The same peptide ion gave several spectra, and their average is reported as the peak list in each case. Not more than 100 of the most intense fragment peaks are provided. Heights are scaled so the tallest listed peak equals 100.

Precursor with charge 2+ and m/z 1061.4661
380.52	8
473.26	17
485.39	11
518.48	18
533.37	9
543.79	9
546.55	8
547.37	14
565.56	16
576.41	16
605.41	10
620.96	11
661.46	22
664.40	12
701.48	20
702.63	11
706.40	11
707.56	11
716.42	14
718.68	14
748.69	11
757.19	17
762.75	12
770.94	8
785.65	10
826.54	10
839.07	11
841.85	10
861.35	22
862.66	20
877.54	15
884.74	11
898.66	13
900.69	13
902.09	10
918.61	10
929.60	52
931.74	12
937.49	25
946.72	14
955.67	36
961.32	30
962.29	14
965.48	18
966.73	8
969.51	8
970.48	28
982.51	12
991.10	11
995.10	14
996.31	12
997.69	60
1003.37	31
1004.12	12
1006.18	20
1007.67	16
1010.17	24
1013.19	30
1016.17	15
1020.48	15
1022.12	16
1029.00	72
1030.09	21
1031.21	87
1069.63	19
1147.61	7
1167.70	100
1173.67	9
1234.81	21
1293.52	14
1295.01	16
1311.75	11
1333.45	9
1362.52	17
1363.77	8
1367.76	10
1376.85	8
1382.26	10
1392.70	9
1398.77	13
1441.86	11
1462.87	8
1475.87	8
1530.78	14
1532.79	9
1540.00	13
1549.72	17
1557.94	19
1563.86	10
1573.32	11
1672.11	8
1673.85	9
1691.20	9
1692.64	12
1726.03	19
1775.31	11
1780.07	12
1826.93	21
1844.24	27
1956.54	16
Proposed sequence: M(ox)GGTTQYTVNNQM(ox)VNATLM(ox)
Confidence: 99%
Other candidates: none found
PTMs: oxidation on M1, oxidation on M13 and oxidation on M19 | Share of listed intensity explained: 17% | Protein match: Ribulose bisphosphate carboxylase/oxygenase activase, chloroplastic (RCA, P10896) | Residues: 237-255 | Taxon: Arabidopsis thaliana
Explained peaks: [(380.52, "y3"), (565.56, "y5"), (664.40, "y6"), (955.67, "b9"), (1069.63, "b10"), (1167.70, "y10"), (1311.75, "b12"), (1367.76, "y12"), (1441.86, "b13-NH3"), (1530.78, "y13"), (1557.94, "b14"), (1672.11, "b15"), (1826.93, "b17-NH3")]

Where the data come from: Sample origin: Arabidopsis thaliana. MS2 fragmentation method: CID. Low-resolution MS/MS; allow 0.5 m/z on fragment masses.